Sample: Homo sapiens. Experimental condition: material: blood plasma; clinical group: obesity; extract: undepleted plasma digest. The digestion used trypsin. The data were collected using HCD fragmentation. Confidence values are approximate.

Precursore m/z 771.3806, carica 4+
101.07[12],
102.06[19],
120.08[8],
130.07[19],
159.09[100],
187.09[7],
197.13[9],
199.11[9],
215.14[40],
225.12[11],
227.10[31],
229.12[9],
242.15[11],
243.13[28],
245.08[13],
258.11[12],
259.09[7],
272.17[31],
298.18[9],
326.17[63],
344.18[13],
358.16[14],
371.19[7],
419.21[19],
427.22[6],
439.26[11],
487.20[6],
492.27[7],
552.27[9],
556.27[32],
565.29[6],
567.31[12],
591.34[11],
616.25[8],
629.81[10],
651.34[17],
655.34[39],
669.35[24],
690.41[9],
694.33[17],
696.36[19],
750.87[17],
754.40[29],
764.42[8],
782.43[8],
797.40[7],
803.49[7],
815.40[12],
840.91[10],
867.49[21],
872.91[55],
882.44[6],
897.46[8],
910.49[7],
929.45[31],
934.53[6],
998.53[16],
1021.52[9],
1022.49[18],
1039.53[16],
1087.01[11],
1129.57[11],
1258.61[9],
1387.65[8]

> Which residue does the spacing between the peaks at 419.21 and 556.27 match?
Observed 137.06, residue mass 137.06, matched to histidine (H).

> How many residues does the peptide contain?
The peptide has 25 residues.

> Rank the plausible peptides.
  ELTPEVLQEWLDELEEMMLVVHM[+15.9949]PR (confidence 99%)

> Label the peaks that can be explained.
272.17 y2, 419.21 y3, 556.27 y4, 655.34 y5, 754.40 y6, 867.49 y7, 998.53 y8, 1129.57 y9, 565.29 y9^2, 1258.61 y10, 629.81 y10^2, 1387.65 y11, 694.33 y11^2, 750.87 y12^2, 815.40 y13^2, 872.91 y14^2, 929.45 y15^2, 1022.49 y16^2, 1087.01 y17^2, 243.13 b2, 344.18 b3, 669.35 b6, 782.43 b7, 910.49 b8, 1039.53 b9, 492.27 y4-CH4SO, 591.34 y5-CH4SO, 690.41 y6-CH4SO, 803.49 y7-CH4SO, 934.53 y8-CH4SO, 840.91 y14-CH4SO^2, 897.46 y15-CH4SO^2, 225.12 b2-H2O, 326.17 b3-H2O, 552.27 b5-H2O, 651.34 b6-H2O, 764.42 b7-H2O, 1021.52 b9-H2O, 102.06 a1, 215.14 a2, 199.11 internal-TP, 227.10 internal-PE, 229.12 internal-EV, 242.15 internal-LQ, 245.08 internal-DE, 258.11 internal-QE, 259.09 internal-EE, 358.16 internal-LDE, 371.19 internal-LQE, 427.22 internal-TPEV, 439.26 internal-PEVL, 487.20 internal-DELE, 567.31 internal-PEVLQ, 696.36 internal-PEVLQE, 101.07 imm(Q), 159.09 imm(W)

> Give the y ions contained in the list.
y2, y3, y4, y5, y6, y7, y8, y9, y10, y11, y12, y13, y14, y15, y16 and y17.

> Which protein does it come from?
Antithrombin-III (SERPINC1, P01008), residues 330 to 354.

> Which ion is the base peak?
The ion imm(W) gives the peak at m/z 159.09; it corresponds to the immonium ion of tryptophan.

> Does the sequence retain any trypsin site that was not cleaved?
It has none.